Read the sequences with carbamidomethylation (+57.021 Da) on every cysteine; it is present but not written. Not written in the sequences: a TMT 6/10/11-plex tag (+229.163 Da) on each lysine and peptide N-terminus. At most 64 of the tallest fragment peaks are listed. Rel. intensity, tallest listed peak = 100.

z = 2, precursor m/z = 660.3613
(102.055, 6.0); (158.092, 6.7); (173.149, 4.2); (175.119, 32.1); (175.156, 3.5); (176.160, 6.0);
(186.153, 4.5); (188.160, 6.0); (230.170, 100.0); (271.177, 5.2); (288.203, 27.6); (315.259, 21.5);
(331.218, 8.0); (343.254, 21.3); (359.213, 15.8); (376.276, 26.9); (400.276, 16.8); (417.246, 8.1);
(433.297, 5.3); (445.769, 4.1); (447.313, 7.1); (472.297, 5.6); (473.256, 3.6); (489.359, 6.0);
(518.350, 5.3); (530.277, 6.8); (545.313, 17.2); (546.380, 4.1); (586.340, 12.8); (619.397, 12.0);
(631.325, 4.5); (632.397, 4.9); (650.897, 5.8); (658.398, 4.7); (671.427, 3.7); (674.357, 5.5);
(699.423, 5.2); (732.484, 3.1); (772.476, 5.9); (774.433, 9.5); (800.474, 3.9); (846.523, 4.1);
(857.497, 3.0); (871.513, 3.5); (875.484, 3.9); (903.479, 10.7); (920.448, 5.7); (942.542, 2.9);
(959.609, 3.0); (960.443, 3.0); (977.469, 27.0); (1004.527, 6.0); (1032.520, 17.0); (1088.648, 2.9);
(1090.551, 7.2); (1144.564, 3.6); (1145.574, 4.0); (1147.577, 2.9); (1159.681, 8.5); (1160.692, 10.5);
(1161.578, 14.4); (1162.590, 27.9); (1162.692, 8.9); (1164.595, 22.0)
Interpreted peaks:
175.12 y1
288.20 y2
417.25 y3
920.45 y7
977.47 y8
343.25 b1
400.28 b2
774.43 b5
903.48 b6
1032.52 b7
158.09 y1-NH3
271.18 y2-NH3
960.44 y8-NH3
315.26 a1
875.48 a6
1004.53 a7
102.06 Imm-E
230.17 cleaved tag
Plausible peptides:
  LGPYNEELR [confident]
Mods: only the fixed ones; Formula: C56[13C]4H95N14[15N]O18; Theoretical neutral mass: 1318.7084 Da; Precursor mass error: -0.3 ppm; Share of listed intensity explained: 49%; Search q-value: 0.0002; Neutral mass: 1318.708 Da

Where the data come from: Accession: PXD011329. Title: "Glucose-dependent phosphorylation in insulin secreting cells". The sample is from Rattus norvegicus. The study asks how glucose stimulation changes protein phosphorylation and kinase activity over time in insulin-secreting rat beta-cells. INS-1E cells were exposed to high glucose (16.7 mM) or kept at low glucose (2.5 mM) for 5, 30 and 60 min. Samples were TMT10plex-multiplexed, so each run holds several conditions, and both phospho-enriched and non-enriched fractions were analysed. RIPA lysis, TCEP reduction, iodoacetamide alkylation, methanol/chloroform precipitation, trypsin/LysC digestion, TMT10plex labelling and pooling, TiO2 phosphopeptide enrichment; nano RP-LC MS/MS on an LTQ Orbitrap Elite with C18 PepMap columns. The sample: strain: INS-1E; material: cell lysate; medium: Krebs-Ringer bicarbonate HEPES buffer; multiplexed conditions: high glucose 16.7 mM and low glucose 2.5 mM at 5, 30 and 60 min. Cleavage enzyme: trypsin. What were the spectra measured on? LTQ Orbitrap Elite.